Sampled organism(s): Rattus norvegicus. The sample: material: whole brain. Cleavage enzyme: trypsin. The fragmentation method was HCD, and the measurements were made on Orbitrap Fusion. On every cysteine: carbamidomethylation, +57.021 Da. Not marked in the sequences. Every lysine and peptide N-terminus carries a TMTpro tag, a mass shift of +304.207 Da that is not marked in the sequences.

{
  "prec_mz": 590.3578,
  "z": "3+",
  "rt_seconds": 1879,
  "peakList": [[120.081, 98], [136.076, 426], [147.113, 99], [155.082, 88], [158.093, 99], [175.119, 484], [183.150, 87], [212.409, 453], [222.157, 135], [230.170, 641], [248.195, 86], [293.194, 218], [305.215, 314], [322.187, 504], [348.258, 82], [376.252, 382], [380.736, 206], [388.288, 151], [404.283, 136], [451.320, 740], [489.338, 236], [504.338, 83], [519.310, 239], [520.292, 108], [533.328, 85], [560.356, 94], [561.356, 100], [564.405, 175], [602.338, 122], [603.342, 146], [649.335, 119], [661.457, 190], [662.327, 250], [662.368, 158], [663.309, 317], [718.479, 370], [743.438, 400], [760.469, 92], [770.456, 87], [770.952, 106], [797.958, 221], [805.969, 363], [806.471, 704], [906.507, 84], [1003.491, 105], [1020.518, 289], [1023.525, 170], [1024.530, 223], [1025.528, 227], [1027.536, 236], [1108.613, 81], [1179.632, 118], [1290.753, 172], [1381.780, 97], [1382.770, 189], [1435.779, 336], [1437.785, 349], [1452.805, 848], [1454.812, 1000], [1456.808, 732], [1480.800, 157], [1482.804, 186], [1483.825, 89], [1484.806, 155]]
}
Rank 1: AIRDYQGPLK
Confidence in the match: confident, 99%
Modifications: only the fixed ones
Monoisotopic mass: 1768.0492 Da
Mass error: +1.3 ppm
Bonds covered: 7 of 9
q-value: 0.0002
Neutral mass: 1768.052 Da
Order taken from the database: R3-D4, Y5-Q6
Peak labels: 451.320 -> y1 | 136.076 -> immonium Y | 743.438 -> b4-NH3 | 376.252 -> b1 | 718.479 -> y4 | 305.215 -> cleaved tag | 489.338 -> b2 | 380.736 -> b4(2+) | 661.457 -> y3 | 564.405 -> y2 | 760.469 -> b4 | 906.507 -> b5-NH3 | 348.258 -> a1 | 1108.613 -> b7